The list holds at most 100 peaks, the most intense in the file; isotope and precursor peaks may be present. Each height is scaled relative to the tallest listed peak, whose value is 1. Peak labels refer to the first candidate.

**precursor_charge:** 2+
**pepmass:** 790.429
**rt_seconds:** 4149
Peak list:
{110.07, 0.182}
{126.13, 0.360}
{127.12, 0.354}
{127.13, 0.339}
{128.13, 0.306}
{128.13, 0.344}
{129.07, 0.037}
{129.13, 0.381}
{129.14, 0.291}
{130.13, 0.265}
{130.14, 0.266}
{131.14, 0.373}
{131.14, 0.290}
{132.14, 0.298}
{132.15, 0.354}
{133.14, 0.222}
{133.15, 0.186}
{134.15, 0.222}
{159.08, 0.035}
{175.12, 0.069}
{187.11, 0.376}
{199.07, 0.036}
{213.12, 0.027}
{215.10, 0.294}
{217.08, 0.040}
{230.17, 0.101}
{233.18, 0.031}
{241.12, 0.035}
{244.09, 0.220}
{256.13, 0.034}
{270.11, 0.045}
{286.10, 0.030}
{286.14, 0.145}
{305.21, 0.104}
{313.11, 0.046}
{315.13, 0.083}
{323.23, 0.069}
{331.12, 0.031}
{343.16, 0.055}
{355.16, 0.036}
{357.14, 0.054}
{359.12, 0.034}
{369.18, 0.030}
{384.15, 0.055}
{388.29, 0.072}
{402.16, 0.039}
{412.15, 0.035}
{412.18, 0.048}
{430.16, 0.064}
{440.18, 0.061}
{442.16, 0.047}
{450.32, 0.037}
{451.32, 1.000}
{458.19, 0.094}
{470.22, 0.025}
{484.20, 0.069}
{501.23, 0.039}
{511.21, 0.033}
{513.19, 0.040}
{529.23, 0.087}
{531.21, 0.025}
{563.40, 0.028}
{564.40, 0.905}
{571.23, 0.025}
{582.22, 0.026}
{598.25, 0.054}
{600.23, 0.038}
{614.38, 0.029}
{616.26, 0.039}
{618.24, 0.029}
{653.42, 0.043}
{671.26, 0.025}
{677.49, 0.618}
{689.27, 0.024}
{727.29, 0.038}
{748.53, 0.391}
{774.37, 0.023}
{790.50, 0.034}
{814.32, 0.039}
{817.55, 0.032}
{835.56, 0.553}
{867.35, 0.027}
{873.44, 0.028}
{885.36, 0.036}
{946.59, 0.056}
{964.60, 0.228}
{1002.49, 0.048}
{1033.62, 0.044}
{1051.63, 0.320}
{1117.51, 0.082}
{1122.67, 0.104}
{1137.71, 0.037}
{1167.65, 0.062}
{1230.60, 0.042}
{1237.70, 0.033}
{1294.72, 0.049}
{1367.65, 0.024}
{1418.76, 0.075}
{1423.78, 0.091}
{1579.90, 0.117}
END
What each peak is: 451.32 is y1, 564.40 is y2, 677.49 is y3, 748.53 is y4, 835.56 is y5, 964.60 is y6, 1051.63 is y7, 1122.67 is y8, 1237.70 is y9, 1294.72 is y10, 215.10 is b2, 286.14 is b3, 343.16 is b4, 458.19 is b5, 529.23 is b6, 616.26 is b7, 817.55 is y5-H2O, 946.59 is y6-H2O, 1033.62 is y7-H2O, 440.18 is b5-H2O, 511.21 is b6-H2O, 598.25 is b7-H2O, 727.29 is b8-H2O, 814.32 is b9-H2O, 885.36 is b10-H2O, 187.11 is a2, 501.23 is a6, 129.07 is AG internal, 159.08 is AS internal, 199.07 is SE-H2O internal, 217.08 is SE internal, 244.09 is AGD internal, 315.13 is AGDA internal, 331.12 is GDAS internal, 305.21 is cleaved tag, 126.13 is reporter ion, 127.12 is reporter ion, 127.13 is reporter ion, 128.13 is reporter ion, 128.13 is reporter ion, 129.13 is reporter ion, 129.14 is reporter ion, 130.13 is reporter ion, 130.14 is reporter ion, 131.14 is reporter ion, 131.14 is reporter ion, 132.14 is reporter ion, 132.15 is reporter ion, 133.14 is reporter ion, 133.15 is reporter ion, 134.15 is reporter ion
Peptide matches:
* DVAGDASESALLK(+304.21) [99%]
Modified residues: a TMTpro tag on K13; Matched intensity: 83%; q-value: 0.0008; Protein's organism: Rattus norvegicus; Measured neutral mass: 1578.843 Da; Residues the ladder does not order: D1-V2

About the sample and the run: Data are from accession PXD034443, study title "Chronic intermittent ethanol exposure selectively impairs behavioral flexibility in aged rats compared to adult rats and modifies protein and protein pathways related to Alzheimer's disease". Sample origin: Rattus norvegicus. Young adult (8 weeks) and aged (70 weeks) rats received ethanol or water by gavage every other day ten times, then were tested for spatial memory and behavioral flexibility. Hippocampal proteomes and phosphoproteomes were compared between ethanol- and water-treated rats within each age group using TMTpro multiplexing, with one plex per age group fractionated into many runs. Sample details: material: hippocampus; time: young adult (8 weeks old at start); tmt mix: ethanol gavage and water gavage rats; fraction: 9. The protease used was trypsin. Instrument used: Q Exactive HF.